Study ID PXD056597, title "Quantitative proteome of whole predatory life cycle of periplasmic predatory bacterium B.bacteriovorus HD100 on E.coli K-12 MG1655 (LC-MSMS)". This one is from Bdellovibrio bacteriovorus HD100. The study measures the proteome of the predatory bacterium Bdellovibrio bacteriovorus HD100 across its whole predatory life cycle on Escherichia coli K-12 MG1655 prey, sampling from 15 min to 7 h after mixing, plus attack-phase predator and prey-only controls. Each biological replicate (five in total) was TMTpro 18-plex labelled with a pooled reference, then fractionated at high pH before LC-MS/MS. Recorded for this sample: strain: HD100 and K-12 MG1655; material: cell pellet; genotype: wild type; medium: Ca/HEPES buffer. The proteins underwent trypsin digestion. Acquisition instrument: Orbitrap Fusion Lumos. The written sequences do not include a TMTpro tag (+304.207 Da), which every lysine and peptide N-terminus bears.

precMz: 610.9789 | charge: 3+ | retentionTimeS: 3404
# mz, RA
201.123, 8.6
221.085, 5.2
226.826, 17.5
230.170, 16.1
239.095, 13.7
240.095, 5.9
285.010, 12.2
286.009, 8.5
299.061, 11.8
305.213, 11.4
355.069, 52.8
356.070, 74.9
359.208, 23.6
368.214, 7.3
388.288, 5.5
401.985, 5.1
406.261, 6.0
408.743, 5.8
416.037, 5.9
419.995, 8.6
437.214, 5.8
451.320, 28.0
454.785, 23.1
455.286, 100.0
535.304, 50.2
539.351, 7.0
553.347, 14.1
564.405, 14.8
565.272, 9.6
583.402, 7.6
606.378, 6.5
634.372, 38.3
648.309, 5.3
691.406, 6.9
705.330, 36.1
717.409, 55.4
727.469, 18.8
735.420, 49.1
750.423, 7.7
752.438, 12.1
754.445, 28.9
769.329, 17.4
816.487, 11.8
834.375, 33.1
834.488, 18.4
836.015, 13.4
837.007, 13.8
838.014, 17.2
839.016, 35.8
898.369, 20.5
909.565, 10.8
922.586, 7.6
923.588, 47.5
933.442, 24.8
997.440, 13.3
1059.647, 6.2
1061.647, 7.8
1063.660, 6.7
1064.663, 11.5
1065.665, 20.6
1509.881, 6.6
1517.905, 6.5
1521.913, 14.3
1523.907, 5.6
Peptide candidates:
1. TEVTVVEGM(ox)QFDR, probability 99%
Calculated monoisotopic mass: 1829.9154 Da; Precursor error: -0.3 ppm; Explained intensity: 33%; Bond coverage: 9 of 12; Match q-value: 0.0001; From protein: Chaperonin GroEL (groEL, Q6MRI1); Position in protein: 184-196; Precursor neutral mass: 1829.915 Da
Fragment assignments: y3 437.21, y4 565.27, y6 769.33, y7 898.37, y8 997.44, b1 406.26, b2 535.30, b3 634.37, b4 735.42, b5 834.49, y5-CH4SO 648.31, y6-CH4SO 705.33, y7-CH4SO 834.38, y8-CH4SO 933.44, b4-H2O 717.41, a3 606.38, intact tag 305.21